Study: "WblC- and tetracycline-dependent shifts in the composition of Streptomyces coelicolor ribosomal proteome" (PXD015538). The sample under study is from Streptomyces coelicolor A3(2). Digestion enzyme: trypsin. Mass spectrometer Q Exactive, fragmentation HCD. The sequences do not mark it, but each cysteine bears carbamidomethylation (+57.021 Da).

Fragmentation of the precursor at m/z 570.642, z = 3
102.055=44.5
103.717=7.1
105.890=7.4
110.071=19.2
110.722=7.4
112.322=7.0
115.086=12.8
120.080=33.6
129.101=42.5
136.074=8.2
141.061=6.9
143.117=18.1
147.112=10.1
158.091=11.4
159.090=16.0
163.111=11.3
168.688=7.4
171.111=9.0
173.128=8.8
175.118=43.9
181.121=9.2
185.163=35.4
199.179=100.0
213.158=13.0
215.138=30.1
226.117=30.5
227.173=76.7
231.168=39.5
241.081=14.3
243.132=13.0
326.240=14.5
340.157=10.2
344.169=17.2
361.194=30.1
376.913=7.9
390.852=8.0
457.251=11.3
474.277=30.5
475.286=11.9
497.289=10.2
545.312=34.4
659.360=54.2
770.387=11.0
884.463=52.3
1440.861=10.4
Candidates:
1. LLVIEEEPQNALWR (confidence 0.99)
Formula: C78H124N20O23
Calculated mass: 1708.9148 Da
Cleavages seen: 8 of 13
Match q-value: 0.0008
Source protein: Helicase (SCO1152, Q9KZJ3)
Position in protein: 800-813
Species: Streptomyces coelicolor
Measured neutral mass: 1708.904 Da
Order not fixed by the main ion series: I4-E7, P8-Q9
Peak identities:
199.179,a2+
227.173,b2+
659.360,y5+
884.463,y7+
102.055,E immonium
175.118,y1+
185.163,int(LV-CO)
545.312,y4+
474.277,y3+
226.117,int(PQ)
361.194,y2+
215.138,int(IE-CO)
344.169,y2-NH3+
159.090,W immonium
326.240,b3+
213.158,int(LV)
243.132,int(IE)
158.091,y1-NH3+
457.251,y3-NH3+
770.387,y6-NH3+
340.157,int(PQN)